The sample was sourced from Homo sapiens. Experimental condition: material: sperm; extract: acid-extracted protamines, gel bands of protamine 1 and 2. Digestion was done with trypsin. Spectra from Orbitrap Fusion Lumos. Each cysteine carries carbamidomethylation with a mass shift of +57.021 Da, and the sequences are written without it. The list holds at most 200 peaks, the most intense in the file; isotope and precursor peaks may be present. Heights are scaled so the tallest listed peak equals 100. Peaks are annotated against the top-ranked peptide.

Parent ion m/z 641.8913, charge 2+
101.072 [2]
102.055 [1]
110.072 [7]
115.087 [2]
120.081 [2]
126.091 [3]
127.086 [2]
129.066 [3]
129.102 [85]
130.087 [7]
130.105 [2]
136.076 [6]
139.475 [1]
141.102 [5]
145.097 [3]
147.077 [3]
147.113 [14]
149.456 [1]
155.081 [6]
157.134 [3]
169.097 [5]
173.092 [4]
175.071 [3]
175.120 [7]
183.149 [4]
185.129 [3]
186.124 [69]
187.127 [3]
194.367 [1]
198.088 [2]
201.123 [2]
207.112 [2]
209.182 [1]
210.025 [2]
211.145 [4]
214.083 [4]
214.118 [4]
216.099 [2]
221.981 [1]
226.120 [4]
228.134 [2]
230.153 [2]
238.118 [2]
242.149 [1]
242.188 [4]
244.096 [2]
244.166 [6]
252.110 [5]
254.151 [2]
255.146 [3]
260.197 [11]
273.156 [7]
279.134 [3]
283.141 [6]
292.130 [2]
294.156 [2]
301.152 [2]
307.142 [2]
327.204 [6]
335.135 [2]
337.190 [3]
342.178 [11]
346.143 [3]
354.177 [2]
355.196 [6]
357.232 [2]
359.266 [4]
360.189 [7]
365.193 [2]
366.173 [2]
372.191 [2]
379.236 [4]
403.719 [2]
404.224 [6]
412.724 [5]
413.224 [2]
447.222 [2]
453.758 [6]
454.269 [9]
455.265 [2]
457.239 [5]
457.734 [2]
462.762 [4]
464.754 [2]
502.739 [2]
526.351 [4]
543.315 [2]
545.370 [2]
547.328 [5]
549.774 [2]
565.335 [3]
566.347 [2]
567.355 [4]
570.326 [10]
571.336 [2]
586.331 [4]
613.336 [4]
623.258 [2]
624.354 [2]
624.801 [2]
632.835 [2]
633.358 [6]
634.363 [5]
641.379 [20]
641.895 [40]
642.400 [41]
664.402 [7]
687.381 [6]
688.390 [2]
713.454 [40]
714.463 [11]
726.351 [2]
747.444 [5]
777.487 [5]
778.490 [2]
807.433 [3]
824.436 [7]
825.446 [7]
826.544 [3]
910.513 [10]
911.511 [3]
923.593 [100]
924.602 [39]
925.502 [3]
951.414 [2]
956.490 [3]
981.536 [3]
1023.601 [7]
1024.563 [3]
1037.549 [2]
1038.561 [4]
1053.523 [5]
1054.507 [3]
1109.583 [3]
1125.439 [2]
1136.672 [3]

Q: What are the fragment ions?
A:
147.113,y1 +K
260.197,y2 +L
359.266,y3 +V
545.370,y5 +SV
713.454,y7 +PA
357.232,y7^2
826.544,y8 +I
923.593,y9 +P
526.351,y10^2 +K
175.071,b2 +SS
360.189,b4 +GK
457.239,b5 +P
570.326,b6 +I
462.762,b10^2
1136.672,b12 +VL
129.102,y1-18
130.087,y1-17
242.188,y2-18
214.083,b3-18
342.178,b4-18
807.433,b9-18
404.224,b9-18^2
453.758,b10-18^2
147.077,a2
641.895,precursor^2
255.146,int SGK-18
273.156,int SGK
355.196,int PASV
379.236,int PIPA
454.269,int PASVV
565.335,int PIPASV
567.355,int PASVVL
130.105,y1-18 isotope
642.400,precursor^2 isotope
714.463,y7 isotope
924.602,y9 isotope

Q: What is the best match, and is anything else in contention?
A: SSGKPIPASVVLK (confidence 0.99)

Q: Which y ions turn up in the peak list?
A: y1, y2, y3, y5, y7, y8, y9 and y10.

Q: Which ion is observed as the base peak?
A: m/z 923.593 is identified as y9, representing the last 9 residues (PIPASVVLK), charge 1+.